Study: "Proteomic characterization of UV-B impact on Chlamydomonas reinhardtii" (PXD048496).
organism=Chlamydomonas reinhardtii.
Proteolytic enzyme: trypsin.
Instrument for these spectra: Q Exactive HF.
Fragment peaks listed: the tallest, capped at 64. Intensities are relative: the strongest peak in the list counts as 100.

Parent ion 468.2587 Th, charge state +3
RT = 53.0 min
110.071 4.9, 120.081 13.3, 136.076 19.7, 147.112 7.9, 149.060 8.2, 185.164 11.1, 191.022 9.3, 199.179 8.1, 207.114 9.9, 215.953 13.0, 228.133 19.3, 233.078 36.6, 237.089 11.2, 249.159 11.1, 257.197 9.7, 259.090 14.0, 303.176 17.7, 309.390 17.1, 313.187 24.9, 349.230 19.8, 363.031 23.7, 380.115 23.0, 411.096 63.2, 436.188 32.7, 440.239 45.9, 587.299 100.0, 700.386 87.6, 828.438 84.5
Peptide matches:
* GGILYAQLFHAGR 99%
Elemental formula: C65H99N19O16 | Calculated monoisotopic mass: 1401.7517 Da | Mass error: +1.8 ppm | Explained intensity: 56% | Cleavages seen: 6 of 12 | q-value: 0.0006 | Source protein: NADH:flavin oxidoreductase/NADH oxidase N-terminal domain-containing protein (CHLRE_17g727300v5, A8J6R7) | Location: 100-112 | Neutral mass: 1401.754 Da | Residues the ladder does not order: G1-I3, L4-A6, A11-R13
Identified fragments: 303.18: y3, 440.24: y4, 587.30: y5, 700.39: y6, 828.44: y7, 228.13: b3, 313.19: internal AQL, 110.07: H immonium, 120.08: F immonium, 136.08: Y immonium